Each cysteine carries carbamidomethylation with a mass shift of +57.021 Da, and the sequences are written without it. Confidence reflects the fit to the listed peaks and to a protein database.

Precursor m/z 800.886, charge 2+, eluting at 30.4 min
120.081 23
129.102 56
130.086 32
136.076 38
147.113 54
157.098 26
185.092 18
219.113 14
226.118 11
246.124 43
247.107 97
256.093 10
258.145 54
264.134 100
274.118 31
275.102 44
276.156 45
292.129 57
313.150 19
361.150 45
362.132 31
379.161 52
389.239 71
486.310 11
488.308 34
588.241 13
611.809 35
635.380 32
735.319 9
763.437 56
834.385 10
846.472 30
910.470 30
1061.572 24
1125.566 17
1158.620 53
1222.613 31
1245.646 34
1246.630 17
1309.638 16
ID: QYSPSQM[Oxidation]GAFVLEK [99%]
PTMs: oxidation on M7
Theoretical neutral mass: 1599.7603 Da
Matched intensity: 84%
Bonds covered: 10 of 13
Precursor neutral mass: 1599.757 Da
Order not fixed by the main ion series: Q1-Y2, S5-Q6, G8-A9
Peak identities:
120.081 → Imm-F
129.102 → y1-H2O
130.086 → y1-NH3
136.076 → Imm-Y
147.113 → y1
157.098 → SP-CO internal
185.092 → SP internal
219.113 → AF internal
258.145 → y2-H2O
264.134 → a2
274.118 → b2-H2O
275.102 → b2-NH3
276.156 → y2
292.129 → b2
313.150 → PSQ internal
361.150 → b3-H2O
362.132 → b3-NH3
379.161 → b3
389.239 → y3
488.308 → y4
588.241 → PSQM[Oxidation]GA internal
611.809 → y11²⁺
635.380 → y5
763.437 → y7
846.472 → y8-CH4SO
910.470 → y8
1125.566 → y10
1158.620 → y11-CH4SO
1222.613 → y11
1245.646 → y12-CH4SO
1309.638 → y12

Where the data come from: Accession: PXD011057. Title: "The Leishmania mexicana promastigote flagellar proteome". Sample organism: Leishmania mexicana MHOM/GT/2001/U1103. The protease used was trypsin. Instrument | Q Exactive.